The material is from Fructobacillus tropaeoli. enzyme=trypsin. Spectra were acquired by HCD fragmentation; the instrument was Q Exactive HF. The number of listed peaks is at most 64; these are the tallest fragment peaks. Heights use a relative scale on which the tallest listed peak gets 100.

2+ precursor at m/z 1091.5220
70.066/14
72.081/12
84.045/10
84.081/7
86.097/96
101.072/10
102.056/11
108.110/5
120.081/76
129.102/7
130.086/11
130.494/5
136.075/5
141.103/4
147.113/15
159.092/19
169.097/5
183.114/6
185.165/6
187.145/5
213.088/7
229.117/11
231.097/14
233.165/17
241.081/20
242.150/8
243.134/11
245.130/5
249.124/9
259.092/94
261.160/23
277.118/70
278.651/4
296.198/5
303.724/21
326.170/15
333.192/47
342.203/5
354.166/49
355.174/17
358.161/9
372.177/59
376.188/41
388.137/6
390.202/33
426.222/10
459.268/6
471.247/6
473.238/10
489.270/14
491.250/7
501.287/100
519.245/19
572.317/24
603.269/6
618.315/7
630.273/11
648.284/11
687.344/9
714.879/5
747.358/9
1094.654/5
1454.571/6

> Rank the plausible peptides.
EELFEVIQSYQEDAPAWK (0.99)

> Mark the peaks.
imm(P)	70.066
imm(V)	72.081
imm(E-H2O)	84.045
imm(K-NH3)	84.081
imm(L/I)	86.097
imm(Q)	101.072
a1	102.056
imm(F)	120.081
y1-H2O	129.102
y1-NH3	130.086
imm(Y)	136.075
internal AP-CO	141.103
y1	147.113
imm(W)	159.092
internal AP	169.097
internal EV	229.117
a2	231.097
internal LF-CO	233.165
b2-H2O	241.081
internal IQ	242.150
internal EL	243.134
internal FE-CO	249.124
b2	259.092
internal LF	261.160
internal FE	277.118
y2	333.192
internal EVI	342.203
b3-H2O	354.166
internal PAW	355.174
b3	372.177
internal FEV	376.188
internal ELF	390.202
internal LFEV	489.270
a4	491.250
y4	501.287
b4	519.245
y5	572.317
b5-H2O	630.273
b5	648.284
y6	687.344
b6	747.358